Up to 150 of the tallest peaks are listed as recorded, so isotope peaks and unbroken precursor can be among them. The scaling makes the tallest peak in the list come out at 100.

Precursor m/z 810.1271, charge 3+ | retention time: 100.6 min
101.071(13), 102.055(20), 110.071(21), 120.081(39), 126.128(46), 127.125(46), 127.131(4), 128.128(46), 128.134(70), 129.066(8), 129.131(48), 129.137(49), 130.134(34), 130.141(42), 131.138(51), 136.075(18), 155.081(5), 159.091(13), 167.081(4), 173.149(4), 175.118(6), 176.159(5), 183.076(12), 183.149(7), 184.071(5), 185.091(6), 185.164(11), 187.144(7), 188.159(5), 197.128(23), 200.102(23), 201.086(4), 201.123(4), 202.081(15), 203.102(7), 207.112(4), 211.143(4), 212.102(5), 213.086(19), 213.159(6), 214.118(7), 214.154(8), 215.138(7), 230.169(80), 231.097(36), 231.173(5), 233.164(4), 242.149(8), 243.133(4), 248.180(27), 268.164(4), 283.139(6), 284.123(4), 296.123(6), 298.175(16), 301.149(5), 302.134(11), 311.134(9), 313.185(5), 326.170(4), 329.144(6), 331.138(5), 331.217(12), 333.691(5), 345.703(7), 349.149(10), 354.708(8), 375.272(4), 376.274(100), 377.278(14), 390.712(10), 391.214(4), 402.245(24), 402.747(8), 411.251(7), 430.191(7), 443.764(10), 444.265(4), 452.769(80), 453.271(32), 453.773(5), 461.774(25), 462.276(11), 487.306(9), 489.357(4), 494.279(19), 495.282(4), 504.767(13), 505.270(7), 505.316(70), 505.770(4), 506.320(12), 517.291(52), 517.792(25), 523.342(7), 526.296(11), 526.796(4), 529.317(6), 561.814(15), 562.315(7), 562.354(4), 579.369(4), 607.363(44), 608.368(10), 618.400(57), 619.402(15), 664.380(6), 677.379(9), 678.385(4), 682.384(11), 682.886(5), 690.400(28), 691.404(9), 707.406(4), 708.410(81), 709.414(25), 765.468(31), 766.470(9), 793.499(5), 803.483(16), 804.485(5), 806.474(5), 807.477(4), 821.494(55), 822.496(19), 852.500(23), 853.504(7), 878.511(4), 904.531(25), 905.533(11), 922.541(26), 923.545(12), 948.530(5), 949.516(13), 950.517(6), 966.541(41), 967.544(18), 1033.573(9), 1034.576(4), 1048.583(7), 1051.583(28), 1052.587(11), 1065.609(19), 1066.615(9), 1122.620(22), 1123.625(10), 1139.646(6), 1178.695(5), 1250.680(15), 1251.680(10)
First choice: (+229.16)-TYLTITEAQLVNSFLEK(+229.16)
Estimated confidence: 99%
Formula: C106[13C]8H184N22[15N]2O33
Explained intensity: 75%
Cleavages seen: 16 of 16
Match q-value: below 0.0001
Observed mass: 2427.359 Da
Residues whose order the peaks leave open: none
What each peak is: 101.07 immonium Q, 102.06 immonium E, 120.08 immonium F, 126.13 reporter, 127.13 reporter, 127.13 reporter, 128.13 reporter, 128.13 reporter, 129.13 reporter, 129.14 reporter, 130.13 reporter, 130.14 reporter, 131.14 reporter, 136.08 immonium Y, 183.08 internal EA-H2O, 184.07 internal NS-H2O, 185.16 internal LV-CO, 187.14 internal LT-CO, 197.13 internal LT-H2O, 200.10 internal AQ, 201.09 internal EA, 202.08 internal NS, 203.10 internal TE-CO, 213.09 internal TE-H2O, 213.16 internal LV, 214.12 internal VN, 214.15 internal QL-CO, 215.14 internal LT, 230.17 intact tag, 231.10 internal TE, 231.17 intact tag 13C, 242.15 internal QL, 243.13 internal LE, 283.14 internal VNS-H2O, 284.12 internal TEA-H2O, 301.15 internal VNS, 302.13 internal TEA, 311.13 internal EAQ-H2O, 313.19 internal AQL, 329.14 internal EAQ, 331.14 internal NSF-H2O, 331.22 b1, 349.15 internal NSF, 376.27 y1, 377.28 y1 13C, 430.19 internal TEAQ, 487.31 y2-H2O, 494.28 b2, 495.28 b2 13C, 505.32 y2, 506.32 y2 13C, 579.37 a3, 607.36 b3, 608.37 b3 13C, 618.40 y3, 619.40 y3 13C, 690.40 b4-H2O, 691.40 b4-H2O 13C, 708.41 b4, 709.41 b4 13C, 765.47 y4, 766.47 y4 13C, 793.50 a5, 803.48 b5-H2O, 804.49 b5-H2O 13C, 821.49 b5, 822.50 b5 13C, 852.50 y5, 853.50 y5 13C, 904.53 b6-H2O, 905.53 b6-H2O 13C, 922.54 b6, 923.55 b6 13C, 948.53 y6-H2O, 949.52 y6-NH3, 950.52 y6-NH3 13C, 966.54 y6, 967.54 y6 13C, 1033.57 b7-H2O, 1034.58 b7-H2O 13C, 1048.58 y7-NH3, 1051.58 b7, 1052.59 b7 13C, 1065.61 y7, 1066.62 y7 13C, 1122.62 b8, 1123.63 b8 13C, 1178.70 y8, 1250.68 b9, 1251.68 b9 13C

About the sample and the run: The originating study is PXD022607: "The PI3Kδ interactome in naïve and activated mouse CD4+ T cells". organism=Mus musculus. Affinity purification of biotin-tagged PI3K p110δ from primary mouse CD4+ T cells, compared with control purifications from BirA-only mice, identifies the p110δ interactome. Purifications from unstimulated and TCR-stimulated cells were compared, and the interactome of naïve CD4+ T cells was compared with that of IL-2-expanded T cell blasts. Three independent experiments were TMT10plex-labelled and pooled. Conditions of this sample: material: CD4+ T cell blasts; extract: streptavidin affinity purification; mixed: p110δ-AviTag vs control pull-down, unstimulated vs TCR-stimulated. Cleavage enzyme: trypsin. These are HCD spectra acquired on Q Exactive Plus.